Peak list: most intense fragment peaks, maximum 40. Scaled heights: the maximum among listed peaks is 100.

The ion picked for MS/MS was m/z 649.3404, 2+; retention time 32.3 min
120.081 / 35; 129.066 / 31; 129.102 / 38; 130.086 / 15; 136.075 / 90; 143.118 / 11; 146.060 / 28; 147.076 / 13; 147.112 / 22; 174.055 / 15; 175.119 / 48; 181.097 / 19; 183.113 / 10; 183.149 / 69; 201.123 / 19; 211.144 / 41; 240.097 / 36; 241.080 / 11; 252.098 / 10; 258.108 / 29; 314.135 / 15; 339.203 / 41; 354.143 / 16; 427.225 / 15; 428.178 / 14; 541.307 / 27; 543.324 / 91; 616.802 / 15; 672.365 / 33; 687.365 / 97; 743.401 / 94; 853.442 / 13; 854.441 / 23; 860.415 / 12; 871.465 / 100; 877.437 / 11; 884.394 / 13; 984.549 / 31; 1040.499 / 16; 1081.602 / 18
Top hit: TDPLQAEPGTIR
Reliability: confident
Modified residues: none; Calculated mass: 1296.6674 Da; Matched intensity: 41%; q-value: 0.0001; Observed mass: 1296.666 Da; Residues the ladder does not order: T1-D2, P8-I11
Matched peaks: 175.119 y1, 314.135 b3, 339.203 internal PLQ, 541.307 y10++, 543.324 y5, 672.365 y6, 743.401 y7, 854.441 y8-NH3, 871.465 y8, 984.549 y9, 1081.602 y10

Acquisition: This one is from Arabidopsis thaliana. The proteins had been digested by trypsin. Fragmentation by HCD; spectra measured on Orbitrap Exploris 480.